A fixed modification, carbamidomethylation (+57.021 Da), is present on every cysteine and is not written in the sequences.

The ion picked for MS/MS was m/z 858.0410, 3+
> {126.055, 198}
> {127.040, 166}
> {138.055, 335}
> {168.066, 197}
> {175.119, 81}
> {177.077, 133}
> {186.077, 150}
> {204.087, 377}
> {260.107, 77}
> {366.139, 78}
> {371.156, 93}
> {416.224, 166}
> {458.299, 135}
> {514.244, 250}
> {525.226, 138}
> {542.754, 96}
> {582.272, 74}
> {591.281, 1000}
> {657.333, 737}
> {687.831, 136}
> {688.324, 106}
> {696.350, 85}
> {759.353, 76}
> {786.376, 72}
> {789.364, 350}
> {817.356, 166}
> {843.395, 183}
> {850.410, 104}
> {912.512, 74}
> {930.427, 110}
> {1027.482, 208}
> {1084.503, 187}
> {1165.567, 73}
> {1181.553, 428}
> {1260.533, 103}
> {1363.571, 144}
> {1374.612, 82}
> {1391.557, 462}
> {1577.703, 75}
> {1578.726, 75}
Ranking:
1. GNP[Oxidation]GDRGFP[Oxidation]GSMGEPGPSGEP[Oxidation]GAP[Oxidation]GAR	very low, 25%
2. GNP[Oxidation]GDRGFPGSM[Oxidation]GEPGPSGEP[Oxidation]GAP[Oxidation]GAR	very low, 15%
3. none of these	low, 60%
Observed mass: 2571.101 Da
Assignments, assuming the first:
> {126.055, 198} (unassigned)
> {127.040, 166} (unassigned)
> {138.055, 335} (unassigned)
> {168.066, 197} (unassigned)
> {175.119, 81} (y1)
> {177.077, 133} (unassigned)
> {186.077, 150} (unassigned)
> {204.087, 377} (unassigned)
> {260.107, 77} (unassigned)
> {366.139, 78} (unassigned)
> {371.156, 93} (internal PSGE)
> {416.224, 166} (y4)
> {458.299, 135} (unassigned)
> {514.244, 250} (y11++)
> {525.226, 138} (unassigned)
> {542.754, 96} (y12++)
> {582.272, 74} (y13-H2O++)
> {591.281, 1000} (y13++)
> {657.333, 737} (y7)
> {687.831, 136} (unassigned)
> {688.324, 106} (unassigned)
> {696.350, 85} (unassigned)
> {759.353, 76} (unassigned)
> {786.376, 72} (y8)
> {789.364, 350} (a8)
> {817.356, 166} (b8)
> {843.395, 183} (y9)
> {850.410, 104} (unassigned)
> {912.512, 74} (unassigned)
> {930.427, 110} (y10)
> {1027.482, 208} (y11)
> {1084.503, 187} (y12)
> {1165.567, 73} (unassigned)
> {1181.553, 428} (y13)
> {1260.533, 103} (unassigned)
> {1363.571, 144} (a14)
> {1374.612, 82} (unassigned)
> {1391.557, 462} (b14)
> {1577.703, 75} (unassigned)
> {1578.726, 75} (unassigned)

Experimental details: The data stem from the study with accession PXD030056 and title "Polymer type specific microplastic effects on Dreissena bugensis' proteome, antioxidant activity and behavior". Source species: Dreissena rostriformis bugensis. The sample: material: digestive gland. Protease used: trypsin. For these measurements the instrument was Q Exactive HF-X.